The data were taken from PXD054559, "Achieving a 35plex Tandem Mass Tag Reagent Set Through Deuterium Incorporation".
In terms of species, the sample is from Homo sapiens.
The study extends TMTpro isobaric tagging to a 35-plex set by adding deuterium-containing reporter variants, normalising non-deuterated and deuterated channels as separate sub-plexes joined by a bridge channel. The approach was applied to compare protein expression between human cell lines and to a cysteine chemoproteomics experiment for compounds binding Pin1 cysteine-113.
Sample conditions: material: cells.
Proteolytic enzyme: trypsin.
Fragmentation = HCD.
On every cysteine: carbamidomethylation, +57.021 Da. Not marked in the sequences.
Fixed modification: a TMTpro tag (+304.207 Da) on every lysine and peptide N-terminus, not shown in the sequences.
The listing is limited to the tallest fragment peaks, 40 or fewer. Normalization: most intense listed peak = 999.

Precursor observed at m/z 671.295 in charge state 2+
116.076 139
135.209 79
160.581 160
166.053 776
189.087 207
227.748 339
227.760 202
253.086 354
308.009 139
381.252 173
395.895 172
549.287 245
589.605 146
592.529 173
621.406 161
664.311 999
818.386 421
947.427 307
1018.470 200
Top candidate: EDDPGEAASM[+15.9949] (0.99)
Formula: C47[13C]7H85N11[15N]2O24S; Intensity explained: 65%; Source protein: Nuclear pore complex protein Nup107 (NUP107, P57740); Position in protein: 143-152; Species: Homo sapiens
Fragment matches: y1 = 166.053, y2 = 253.086, b2 = 549.287, b3 = 664.311, b5 = 818.386, b6 = 947.427, b7 = 1018.470, y2-CH4SO = 189.087